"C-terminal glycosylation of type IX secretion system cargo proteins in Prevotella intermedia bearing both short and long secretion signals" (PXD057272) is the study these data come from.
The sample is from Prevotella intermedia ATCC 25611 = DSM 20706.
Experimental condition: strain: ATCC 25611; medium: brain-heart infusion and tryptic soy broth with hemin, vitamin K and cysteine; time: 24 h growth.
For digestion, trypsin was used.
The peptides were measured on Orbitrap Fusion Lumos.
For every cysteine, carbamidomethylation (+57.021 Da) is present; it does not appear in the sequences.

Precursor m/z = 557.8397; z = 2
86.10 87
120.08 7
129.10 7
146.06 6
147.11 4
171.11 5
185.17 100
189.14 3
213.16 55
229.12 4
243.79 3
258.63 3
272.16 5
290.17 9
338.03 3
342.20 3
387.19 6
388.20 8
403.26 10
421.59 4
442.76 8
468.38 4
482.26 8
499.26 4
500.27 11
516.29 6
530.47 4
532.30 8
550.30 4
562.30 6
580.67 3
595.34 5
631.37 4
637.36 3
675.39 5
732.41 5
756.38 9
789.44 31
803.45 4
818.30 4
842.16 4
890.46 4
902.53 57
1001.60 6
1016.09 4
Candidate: IVLGTVEIE[Methyl]K [0.90]
Modified residues: methylation on E9
Theoretical neutral mass: 1113.6645 Da
Mass error: +0.3 ppm
Backbone bonds with an ion: 9 of 9
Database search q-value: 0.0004
Residues whose order the peaks leave open: none
Interpreted peaks:
a2 185.17
immonium L/I 86.10
y8 902.53
b2 213.16
y7 789.44
y3 403.26
y2 290.17
y8-H2O 2+ 442.76
y4 532.30
y1-H2O 129.10
int(GTVE) 387.19
y9 1001.60
y2-H2O 272.16
int(LG) 171.11
y6 732.41
y5 631.37
y1 147.11
int(VE) 229.12
int(VEI) 342.20